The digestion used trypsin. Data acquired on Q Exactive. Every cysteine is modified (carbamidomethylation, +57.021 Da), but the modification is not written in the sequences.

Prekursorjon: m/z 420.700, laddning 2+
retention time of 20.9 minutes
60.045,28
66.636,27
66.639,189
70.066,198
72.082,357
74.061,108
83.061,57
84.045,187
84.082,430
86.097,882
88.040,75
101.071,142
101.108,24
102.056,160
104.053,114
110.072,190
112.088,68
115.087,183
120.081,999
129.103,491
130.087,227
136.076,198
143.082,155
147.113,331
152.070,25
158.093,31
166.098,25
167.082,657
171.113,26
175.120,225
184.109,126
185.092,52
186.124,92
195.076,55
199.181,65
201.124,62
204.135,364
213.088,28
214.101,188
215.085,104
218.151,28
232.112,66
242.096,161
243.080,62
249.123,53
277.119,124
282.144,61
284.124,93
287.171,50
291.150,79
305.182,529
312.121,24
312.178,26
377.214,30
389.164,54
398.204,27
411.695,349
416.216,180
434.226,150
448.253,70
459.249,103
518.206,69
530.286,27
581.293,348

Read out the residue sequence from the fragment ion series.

Precursor m/z 420.700 at 2+ works out to 839.385 Da neutral mass.

Start at 19.018 (water plus a proton) and follow the y series from the C-terminus:
y1 147.113: +128.095 = K
y2 204.135: +57.022 = G
y3 305.182: +101.047 = T
y4 434.226: +129.044 = E
y5 581.293: +147.067 = F
Final y -> MH+: 259.10 = possibly C(+57.02) + V, or M + Q

Putting the steps together: {259.10}FETGK. This is not a full sequence.

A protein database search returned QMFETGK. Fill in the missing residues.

259.10: QM, 259.099 by calculation
The whole peptide comes to 839.385 Da, against 839.385 measured.

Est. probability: 0.99
Matched peaks: immonium T = 74.06, immonium E-H2O = 84.05, immonium K-NH3 = 84.08, a1 = 101.07, immonium K = 101.11, immonium E = 102.06, immonium M = 104.05, immonium F = 120.08, y1-H2O = 129.10, y1-NH3 = 130.09, y1 = 147.11, y2-H2O = 186.12, y2 = 204.14, a2 = 232.11, b2-H2O = 242.10, b2-NH3 = 243.08, internal FE-CO = 249.12, internal FE = 277.12, y5-H2O²⁺ = 282.14, y3-H2O = 287.17, y5²⁺ = 291.15, y3 = 305.18, b3-H2O = 389.16, parent-H2O²⁺ = 411.70, y4-H2O = 416.22, y4 = 434.23, b4-H2O = 518.21, y5 = 581.29